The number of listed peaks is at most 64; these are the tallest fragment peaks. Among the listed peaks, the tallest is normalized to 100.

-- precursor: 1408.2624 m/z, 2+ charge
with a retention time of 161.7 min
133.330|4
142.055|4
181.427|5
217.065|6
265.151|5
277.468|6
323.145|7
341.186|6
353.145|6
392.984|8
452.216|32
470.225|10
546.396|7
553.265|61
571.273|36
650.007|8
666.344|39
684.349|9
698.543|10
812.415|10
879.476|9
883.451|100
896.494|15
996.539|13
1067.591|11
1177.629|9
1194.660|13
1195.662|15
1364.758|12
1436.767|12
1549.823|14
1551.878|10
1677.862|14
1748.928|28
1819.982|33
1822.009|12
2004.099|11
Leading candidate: (pyro)-QTASVTLQAIAAQNAAVQAVNAHSNILK
Conf.: 90%
PTMs: cyclisation to pyroglutamate on the N-terminus
Calculated mass: 2814.4988 Da
Protein's organism: Homo sapiens
Neutral mass: 2814.510 Da
Peak annotations:
133.330|4 none
142.055|4 none
181.427|5 none
217.065|6 none
265.151|5 none
277.468|6 none
323.145|7 internal-NAH
341.186|6 none
353.145|6 b4-H2O
392.984|8 none
452.216|32 b5-H2O
470.225|10 b5
546.396|7 none
553.265|61 b6-H2O
571.273|36 b6
650.007|8 none
666.344|39 b7-H2O
684.349|9 b7
698.543|10 none
812.415|10 b8
879.476|9 y8-NH3
883.451|100 b9
896.494|15 y8
996.539|13 b10
1067.591|11 none
1177.629|9 y11-NH3
1194.660|13 y11
1195.662|15 y11+i
1364.758|12 y13
1436.767|12 none
1549.823|14 none
1551.878|10 none
1677.862|14 none
1748.928|28 y17
1819.982|33 y18
1822.009|12 none
2004.099|11 y20

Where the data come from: Species sampled: Homo sapiens. Sample conditions: run type: fraction series; strain: HEK293; material: cells; dose: 250 µg peptide; fraction: 06. Cleavage enzyme: trypsin. Fragmentation technique: HCD.